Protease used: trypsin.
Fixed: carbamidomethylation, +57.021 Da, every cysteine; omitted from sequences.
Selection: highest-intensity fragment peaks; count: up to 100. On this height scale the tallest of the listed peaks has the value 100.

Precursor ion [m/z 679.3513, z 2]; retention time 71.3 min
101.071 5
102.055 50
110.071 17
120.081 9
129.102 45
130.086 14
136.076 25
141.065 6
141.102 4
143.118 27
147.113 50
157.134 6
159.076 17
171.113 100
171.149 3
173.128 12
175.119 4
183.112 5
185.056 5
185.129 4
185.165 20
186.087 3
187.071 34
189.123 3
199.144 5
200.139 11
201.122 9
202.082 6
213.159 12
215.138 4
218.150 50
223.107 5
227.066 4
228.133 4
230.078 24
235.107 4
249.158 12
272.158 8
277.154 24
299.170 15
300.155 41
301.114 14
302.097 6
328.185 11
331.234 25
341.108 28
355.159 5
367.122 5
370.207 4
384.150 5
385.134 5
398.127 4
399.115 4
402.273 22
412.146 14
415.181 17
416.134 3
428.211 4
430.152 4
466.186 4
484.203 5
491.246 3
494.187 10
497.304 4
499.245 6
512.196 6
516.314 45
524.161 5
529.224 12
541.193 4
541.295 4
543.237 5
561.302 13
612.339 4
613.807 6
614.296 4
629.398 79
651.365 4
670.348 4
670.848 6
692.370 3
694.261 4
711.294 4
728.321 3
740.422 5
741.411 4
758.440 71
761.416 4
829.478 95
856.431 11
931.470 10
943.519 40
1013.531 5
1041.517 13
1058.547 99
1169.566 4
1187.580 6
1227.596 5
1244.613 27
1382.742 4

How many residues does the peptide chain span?
13 amino acid residues.

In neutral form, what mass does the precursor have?
1356.688 Da [(m/z − 1.00728) × 2].

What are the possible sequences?
1. LGEN(+0.98)NAELNALAK | 0.99

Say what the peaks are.
171.113 b2+
1058.547 y10+
829.478 y8+
629.398 y6+
758.440 y7+
147.113 y1+
218.150 y2+
102.055 imm E
129.102 y1-H2O+
516.314 y5+
300.155 b3+
943.519 y9+
187.071 internal GE
1244.613 y12+
143.118 a2+
331.234 y3+
230.078 internal N(+0.98)N
402.273 y4+
159.076 internal GE-CO
415.181 b4+
299.170 internal LNA
130.086 y1-NH3+
301.114 internal N(+0.98)NA
1041.517 y10-NH3+
529.224 b5+
200.139 y2-H2O+
201.122 y2-NH3+
272.158 a3+
157.134 internal AL-CO
613.807 y12-H2O++
1187.580 y11+
512.196 b5-NH3+
302.097 internal GEN(+0.98)
202.082 internal N(+0.98)N-CO
740.422 y7-H2O+
741.411 y7-NH3+
614.296 y12-NH3++
185.129 internal AL
228.133 internal LN
428.211 internal NAEL
370.207 internal NALA
670.348 p-H2O++
711.294 b7-H2O+
186.087 internal NA

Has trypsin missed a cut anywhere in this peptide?
No site was missed.

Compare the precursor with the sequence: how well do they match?
Calc. m/z 679.3515, error -0.3 ppm.

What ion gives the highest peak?
The peak at m/z 171.113 belongs to b2+, i.e. the first 2 residues (LG), charge 1+.